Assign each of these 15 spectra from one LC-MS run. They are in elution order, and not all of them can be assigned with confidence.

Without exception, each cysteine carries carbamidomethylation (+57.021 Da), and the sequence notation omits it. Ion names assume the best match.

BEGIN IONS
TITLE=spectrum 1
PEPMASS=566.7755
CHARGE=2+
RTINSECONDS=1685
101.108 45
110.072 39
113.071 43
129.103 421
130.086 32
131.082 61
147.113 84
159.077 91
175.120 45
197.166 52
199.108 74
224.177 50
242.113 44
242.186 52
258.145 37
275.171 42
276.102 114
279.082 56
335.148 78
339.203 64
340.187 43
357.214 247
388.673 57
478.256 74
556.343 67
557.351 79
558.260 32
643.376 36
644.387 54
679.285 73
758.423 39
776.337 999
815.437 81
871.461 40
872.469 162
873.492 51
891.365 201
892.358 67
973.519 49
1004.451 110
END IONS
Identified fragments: 101.108 -> a1; 131.082 -> internal-SA-CO; 159.077 -> internal-SA; 175.120 -> y1; 224.177 -> b2-H2O; 242.113 -> internal-PGS; 242.186 -> b2; 335.148 -> y2; 339.203 -> b3-H2O; 340.187 -> b3-NH3; 357.214 -> b3; 388.673 -> y7(2+); 558.260 -> prec-NH3(2+); 679.285 -> y6; 776.337 -> y7; 891.365 -> y8; 1004.451 -> y9
Proposed peptide: KLDPGSAECR
P(correct): 0.99
Monoisotopic mass: 1131.5343 Da
Bond coverage: 6 of 9

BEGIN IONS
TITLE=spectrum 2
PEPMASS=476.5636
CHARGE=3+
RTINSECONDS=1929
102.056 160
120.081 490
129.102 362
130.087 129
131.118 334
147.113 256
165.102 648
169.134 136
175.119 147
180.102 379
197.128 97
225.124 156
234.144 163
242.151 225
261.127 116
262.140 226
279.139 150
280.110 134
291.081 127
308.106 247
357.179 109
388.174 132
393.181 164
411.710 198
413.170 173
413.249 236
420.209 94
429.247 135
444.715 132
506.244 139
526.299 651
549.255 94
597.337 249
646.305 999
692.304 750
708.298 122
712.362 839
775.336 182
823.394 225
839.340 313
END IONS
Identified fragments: 102.056 -> imm. E; 129.102 -> y1-H2O; 130.087 -> y1-NH3; 147.113 -> y1; 549.255 -> y5
Proposed peptide: HRVELEDADSEK
P(correct): 0.60

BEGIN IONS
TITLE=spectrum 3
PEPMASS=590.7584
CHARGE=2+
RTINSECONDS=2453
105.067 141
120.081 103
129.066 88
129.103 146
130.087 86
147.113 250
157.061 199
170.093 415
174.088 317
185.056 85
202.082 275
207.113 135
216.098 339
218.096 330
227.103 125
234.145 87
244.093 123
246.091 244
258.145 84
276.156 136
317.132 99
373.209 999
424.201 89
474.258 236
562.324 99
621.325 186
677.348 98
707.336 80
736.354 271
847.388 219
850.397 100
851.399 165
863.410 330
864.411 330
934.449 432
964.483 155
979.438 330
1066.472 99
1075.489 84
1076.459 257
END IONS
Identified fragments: 120.081 -> imm. F; 129.103 -> y1-H2O; 130.087 -> y1-NH3; 147.113 -> y1; 174.088 -> a2; 185.056 -> b2-NH3; 202.082 -> b2; 216.098 -> internal-DQ-CO; 227.103 -> internal-PE; 244.093 -> internal-DQ; 258.145 -> y2-H2O; 276.156 -> y2; 373.209 -> y3; 474.258 -> y4; 621.325 -> y5; 736.354 -> y6; 847.388 -> y7-NH3; 864.411 -> y7; 979.438 -> y8; 1066.472 -> y9
Proposed peptide: NSDQDFTPEK
P(correct): 0.99
Monoisotopic mass: 1179.5044 Da
Bond coverage: 9 of 9
Organism: Gallus gallus

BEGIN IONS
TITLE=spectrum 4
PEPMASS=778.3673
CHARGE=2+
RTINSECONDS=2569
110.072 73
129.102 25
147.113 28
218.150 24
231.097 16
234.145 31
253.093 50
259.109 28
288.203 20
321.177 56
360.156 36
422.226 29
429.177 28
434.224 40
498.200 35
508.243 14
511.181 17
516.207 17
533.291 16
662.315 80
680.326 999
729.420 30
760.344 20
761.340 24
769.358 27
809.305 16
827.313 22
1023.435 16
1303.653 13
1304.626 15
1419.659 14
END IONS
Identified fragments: 110.072 -> imm. H; 129.102 -> y1-H2O; 147.113 -> y1; 218.150 -> y2; 253.093 -> b2; 434.224 -> y4; 511.181 -> b4; 533.291 -> y5; 729.420 -> y7; 769.358 -> prec-H2O(2+); 809.305 -> b7-H2O; 827.313 -> b7; 1023.435 -> b9; 1303.653 -> y12
Proposed peptide: HDEEQSTPVVSEAK
P(correct): 0.99
Monoisotopic mass: 1554.7162 Da
Bond coverage: 7 of 13

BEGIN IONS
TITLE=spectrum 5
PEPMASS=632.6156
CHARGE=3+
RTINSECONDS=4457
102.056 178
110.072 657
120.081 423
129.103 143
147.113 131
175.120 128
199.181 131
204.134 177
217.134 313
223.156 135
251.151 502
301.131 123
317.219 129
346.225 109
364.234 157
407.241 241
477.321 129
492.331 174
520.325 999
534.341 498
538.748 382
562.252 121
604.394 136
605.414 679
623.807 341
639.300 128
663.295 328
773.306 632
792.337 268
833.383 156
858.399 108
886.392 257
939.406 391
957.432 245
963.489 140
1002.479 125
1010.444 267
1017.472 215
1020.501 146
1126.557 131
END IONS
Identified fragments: 102.056 -> imm. E; 120.081 -> imm. F; 175.120 -> y1; 562.252 -> y4; 663.295 -> y5; 773.306 -> b7; 792.337 -> y6; 858.399 -> a8; 886.392 -> b8; 939.406 -> y7; 957.432 -> b9; 1010.444 -> y8
Proposed peptide: REDGEEGIAFETEEER
P(correct): 0.90
Monoisotopic mass: 1894.8181 Da
Bond coverage: 7 of 15
Organism: Gallus gallus

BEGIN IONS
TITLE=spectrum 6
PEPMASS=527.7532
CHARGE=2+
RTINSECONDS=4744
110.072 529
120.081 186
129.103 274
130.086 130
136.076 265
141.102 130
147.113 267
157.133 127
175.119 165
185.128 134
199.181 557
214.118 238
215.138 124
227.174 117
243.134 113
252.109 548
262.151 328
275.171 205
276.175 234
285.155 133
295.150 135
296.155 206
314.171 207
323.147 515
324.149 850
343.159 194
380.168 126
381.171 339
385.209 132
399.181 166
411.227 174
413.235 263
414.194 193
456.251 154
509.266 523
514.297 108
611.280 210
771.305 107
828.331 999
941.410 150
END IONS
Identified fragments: 120.081 -> imm. F; 175.119 -> y1; 199.181 -> a2; 227.174 -> b2; 262.151 -> y2; 611.280 -> y5; 771.305 -> y6; 828.331 -> y7; 941.410 -> y8
Proposed peptide: LLGCFSDSR
P(correct): 0.99
Monoisotopic mass: 1053.4913 Da
Bond coverage: 6 of 8
Organism: Gallus gallus

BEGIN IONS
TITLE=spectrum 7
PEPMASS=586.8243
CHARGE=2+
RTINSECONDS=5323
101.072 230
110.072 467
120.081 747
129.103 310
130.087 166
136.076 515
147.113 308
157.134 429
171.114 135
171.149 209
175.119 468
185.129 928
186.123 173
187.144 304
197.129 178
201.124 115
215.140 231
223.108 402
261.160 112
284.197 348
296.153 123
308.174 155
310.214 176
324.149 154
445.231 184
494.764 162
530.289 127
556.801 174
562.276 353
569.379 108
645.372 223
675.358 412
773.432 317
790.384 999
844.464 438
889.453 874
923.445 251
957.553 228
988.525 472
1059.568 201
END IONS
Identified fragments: 110.072 -> imm. H; 136.076 -> imm. Y; 157.134 -> a2; 171.114 -> internal-AV; 175.119 -> y1; 185.129 -> b2; 284.197 -> b3; 445.231 -> y7(2+); 494.764 -> y8(2+); 530.289 -> y9(2+); 562.276 -> y4; 675.358 -> y5; 790.384 -> y6; 889.453 -> y7; 988.525 -> y8; 1059.568 -> y9
Proposed peptide: IAVVDIYHSR
P(correct): 0.99
Monoisotopic mass: 1171.6350 Da
Bond coverage: 7 of 9
Organism: Gallus gallus
Probably co-isolated: LTLAQTNAALR (2+), giving 215.140 -> b2; 645.372 -> y6; 773.432 -> y7; 844.464 -> y8; 957.553 -> y9

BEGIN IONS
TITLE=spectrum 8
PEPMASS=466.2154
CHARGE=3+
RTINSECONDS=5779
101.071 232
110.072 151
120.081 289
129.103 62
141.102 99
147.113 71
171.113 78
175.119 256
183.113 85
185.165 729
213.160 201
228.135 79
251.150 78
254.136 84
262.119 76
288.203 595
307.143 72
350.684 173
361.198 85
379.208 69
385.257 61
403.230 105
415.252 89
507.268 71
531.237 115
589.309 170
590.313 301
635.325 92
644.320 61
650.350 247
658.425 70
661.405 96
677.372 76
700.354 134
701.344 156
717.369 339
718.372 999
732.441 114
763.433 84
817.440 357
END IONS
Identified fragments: 110.072 -> imm. H; 120.081 -> imm. F; 129.103 -> y1-H2O; 147.113 -> y1; 307.143 -> y2; 531.237 -> y4; 644.320 -> y5
Proposed peptide: ENTFNFLSHCK
P(correct): 0.90
Monoisotopic mass: 1395.6241 Da
Bond coverage: 4 of 10

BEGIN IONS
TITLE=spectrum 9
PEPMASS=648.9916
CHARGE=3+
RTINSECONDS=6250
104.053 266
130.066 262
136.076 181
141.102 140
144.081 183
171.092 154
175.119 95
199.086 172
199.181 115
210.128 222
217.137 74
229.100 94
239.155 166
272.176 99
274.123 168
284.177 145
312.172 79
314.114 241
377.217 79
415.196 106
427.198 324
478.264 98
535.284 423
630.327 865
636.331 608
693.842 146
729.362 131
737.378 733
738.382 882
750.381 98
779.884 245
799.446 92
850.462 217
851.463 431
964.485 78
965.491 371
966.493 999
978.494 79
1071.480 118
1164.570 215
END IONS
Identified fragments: 104.053 -> imm. M; 130.066 -> y2-NH3(2+); 274.123 -> b3; 693.842 -> y12(2+); 729.362 -> y13(2+); 779.884 -> y14(2+); 964.485 -> y8-NH3
Proposed peptide: AAMLTAGSNFNHIVQNEK
P(correct): 0.60

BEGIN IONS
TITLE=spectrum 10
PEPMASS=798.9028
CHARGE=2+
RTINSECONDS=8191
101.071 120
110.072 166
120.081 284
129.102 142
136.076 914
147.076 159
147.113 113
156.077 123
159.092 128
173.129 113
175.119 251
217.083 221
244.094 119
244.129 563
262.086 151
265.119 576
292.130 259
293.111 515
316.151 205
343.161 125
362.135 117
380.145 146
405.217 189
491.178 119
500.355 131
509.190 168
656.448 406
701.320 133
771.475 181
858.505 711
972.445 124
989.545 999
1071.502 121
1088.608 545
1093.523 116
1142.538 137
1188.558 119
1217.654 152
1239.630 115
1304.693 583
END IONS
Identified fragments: 136.076 -> imm. Y; 175.119 -> y1; 217.083 -> internal-ES; 265.119 -> a2; 293.111 -> b2; 316.151 -> internal-SEV; 362.135 -> b3-H2O; 380.145 -> b3; 491.178 -> b4-H2O; 500.355 -> y4; 509.190 -> b4; 656.448 -> y6; 771.475 -> y7; 858.505 -> y8; 989.545 -> y9; 1088.608 -> y10; 1217.654 -> y11; 1304.693 -> y12
Proposed peptide: YESEVMSDGVVLLR
P(correct): 0.99
Monoisotopic mass: 1595.7865 Da
Bond coverage: 9 of 13
Organism: Gallus gallus

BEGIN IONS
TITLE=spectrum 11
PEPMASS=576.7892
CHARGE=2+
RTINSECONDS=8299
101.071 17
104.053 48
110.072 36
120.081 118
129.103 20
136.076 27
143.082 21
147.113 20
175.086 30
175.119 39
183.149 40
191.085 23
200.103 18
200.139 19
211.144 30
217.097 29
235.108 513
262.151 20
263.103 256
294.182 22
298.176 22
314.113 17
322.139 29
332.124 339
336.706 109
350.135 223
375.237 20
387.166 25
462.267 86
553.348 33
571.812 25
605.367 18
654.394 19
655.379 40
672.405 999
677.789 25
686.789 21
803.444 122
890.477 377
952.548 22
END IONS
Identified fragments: 104.053 -> imm. M; 120.081 -> imm. F; 175.119 -> y1; 183.149 -> internal-PL-CO; 211.144 -> internal-PL; 235.108 -> a2; 262.151 -> y2; 263.103 -> b2; 298.176 -> internal-PLS; 322.139 -> a3; 332.124 -> b3-H2O; 336.706 -> y6(2+); 350.135 -> b3; 375.237 -> y3; 462.267 -> y4; 654.394 -> y6-H2O; 655.379 -> y6-NH3; 672.405 -> y6; 803.444 -> y7; 890.477 -> y8
Proposed peptide: DFSMPLSISR
P(correct): 0.99
Monoisotopic mass: 1151.5645 Da
Bond coverage: 7 of 9
Organism: Gallus gallus

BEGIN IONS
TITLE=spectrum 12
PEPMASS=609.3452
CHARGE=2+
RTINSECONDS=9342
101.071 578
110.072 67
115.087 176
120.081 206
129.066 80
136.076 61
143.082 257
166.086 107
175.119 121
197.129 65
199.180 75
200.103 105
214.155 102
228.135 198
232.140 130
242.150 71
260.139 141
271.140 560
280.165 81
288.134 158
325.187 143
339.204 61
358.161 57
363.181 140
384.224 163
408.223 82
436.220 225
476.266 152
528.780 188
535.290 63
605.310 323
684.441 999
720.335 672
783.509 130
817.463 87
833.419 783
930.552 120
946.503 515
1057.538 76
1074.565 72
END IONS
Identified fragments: 260.139 -> a2; 288.134 -> b2; 605.310 -> y5; 817.463 -> y7; 930.552 -> y8
Proposed peptide: TWLLVDETLK
P(correct): 0.90
Monoisotopic mass: 1216.6703 Da
Bond coverage: 3 of 9
Organism: Gallus gallus

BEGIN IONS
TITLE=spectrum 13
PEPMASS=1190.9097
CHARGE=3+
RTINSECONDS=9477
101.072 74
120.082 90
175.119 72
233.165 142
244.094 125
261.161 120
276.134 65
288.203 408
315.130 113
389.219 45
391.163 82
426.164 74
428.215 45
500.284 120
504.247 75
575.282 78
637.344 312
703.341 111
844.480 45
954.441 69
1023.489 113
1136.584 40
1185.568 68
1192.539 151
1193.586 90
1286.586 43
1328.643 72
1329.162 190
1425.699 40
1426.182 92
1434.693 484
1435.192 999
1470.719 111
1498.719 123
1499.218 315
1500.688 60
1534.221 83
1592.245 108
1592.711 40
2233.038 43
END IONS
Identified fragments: 101.072 -> imm. Q; 120.082 -> imm. F; 175.119 -> y1; 233.165 -> a2; 244.094 -> internal-QD; 261.161 -> b2; 276.134 -> internal-FQ; 288.203 -> y2; 315.130 -> internal-QDA; 389.219 -> b3; 391.163 -> internal-FQD; 500.284 -> y4; 504.247 -> b4; 575.282 -> b5; 637.344 -> y5; 703.341 -> b7; 954.441 -> y16(2+); 1286.586 -> y10; 1328.643 -> y23(2+); 1425.699 -> y25-H2O(2+); 1426.182 -> y25-NH3(2+); 1434.693 -> y25(2+); 1435.192 -> y25(2+) isotope; 1498.719 -> y27(2+); 1499.218 -> y27(2+) isotope; 1534.221 -> y28(2+)
Proposed peptide: LFQDAGAPDGTLNIIHGQHEAVNFICDHPDIR
P(correct): 0.90
Monoisotopic mass: 3569.7110 Da
Bond coverage: 12 of 31
Organism: Gallus gallus

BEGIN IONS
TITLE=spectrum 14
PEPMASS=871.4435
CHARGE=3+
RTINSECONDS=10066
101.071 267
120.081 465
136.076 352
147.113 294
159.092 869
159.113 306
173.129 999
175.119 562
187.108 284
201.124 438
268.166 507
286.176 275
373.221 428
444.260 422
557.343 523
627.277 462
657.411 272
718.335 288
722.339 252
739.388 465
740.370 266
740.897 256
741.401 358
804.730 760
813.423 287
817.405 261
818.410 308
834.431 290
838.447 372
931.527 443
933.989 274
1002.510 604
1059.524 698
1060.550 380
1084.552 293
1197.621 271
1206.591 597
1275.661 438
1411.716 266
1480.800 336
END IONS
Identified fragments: 101.071 -> imm. Q; 173.129 -> a2; 175.119 -> y1; 201.124 -> b2; 268.166 -> internal-ITA-H2O; 286.176 -> internal-ITA; 739.388 -> y6; 804.730 -> y22(3+); 838.447 -> y7; 1206.591 -> y22(2+); 1411.716 -> y13
Proposed peptide: TVPSDDCSLLITASNSLVADHLQR
P(correct): 0.60

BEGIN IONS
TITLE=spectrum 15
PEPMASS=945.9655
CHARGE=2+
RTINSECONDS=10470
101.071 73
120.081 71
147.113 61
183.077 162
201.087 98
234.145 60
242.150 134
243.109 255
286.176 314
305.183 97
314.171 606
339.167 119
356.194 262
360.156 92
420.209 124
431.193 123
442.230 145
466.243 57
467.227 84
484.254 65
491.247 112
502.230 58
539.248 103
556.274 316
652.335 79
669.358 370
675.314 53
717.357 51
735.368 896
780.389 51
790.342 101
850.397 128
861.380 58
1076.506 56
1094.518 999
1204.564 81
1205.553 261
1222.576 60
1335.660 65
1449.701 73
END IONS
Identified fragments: 101.071 -> imm. Q; 120.081 -> imm. F; 147.113 -> y1; 183.077 -> b2-H2O; 201.087 -> b2; 234.145 -> y2; 242.150 -> internal-IQ; 243.109 -> internal-QN; 286.176 -> a3; 305.183 -> y3; 314.171 -> b3; 356.194 -> internal-IQN; 360.156 -> internal-PFD; 420.209 -> y4; 431.193 -> internal-DPFA; 442.230 -> b4; 484.254 -> internal-QNLQ; 491.247 -> y5; 502.230 -> internal-PFADA; 539.248 -> b5-NH3; 556.274 -> b5; 652.335 -> b6-NH3; 669.358 -> b6; 675.314 -> internal-PFDPFA; 717.357 -> y7-H2O; 735.368 -> y7; 780.389 -> b7-NH3; 850.397 -> y8; 1076.506 -> y10-H2O; 1094.518 -> y10; 1204.564 -> y11-H2O; 1205.553 -> y11-NH3; 1222.576 -> y11; 1335.660 -> y12; 1449.701 -> y13
Proposed peptide: [Acetyl]-SAIQNLQPFDPFADASK
P(correct): 0.99
Monoisotopic mass: 1889.9159 Da
Bond coverage: 13 of 16
Organism: Gallus gallus

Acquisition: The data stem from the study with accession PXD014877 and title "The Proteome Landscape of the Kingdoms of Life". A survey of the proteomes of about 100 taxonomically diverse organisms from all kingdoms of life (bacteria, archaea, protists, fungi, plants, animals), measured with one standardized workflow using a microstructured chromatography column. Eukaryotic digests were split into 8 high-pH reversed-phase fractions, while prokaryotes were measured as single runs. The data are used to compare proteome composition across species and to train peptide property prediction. Sample conditions: organism: Gallus gallus; fraction: high-pH fraction 7. The protease here was trypsin. Fragment spectra were generated by HCD and measured on Q Exactive.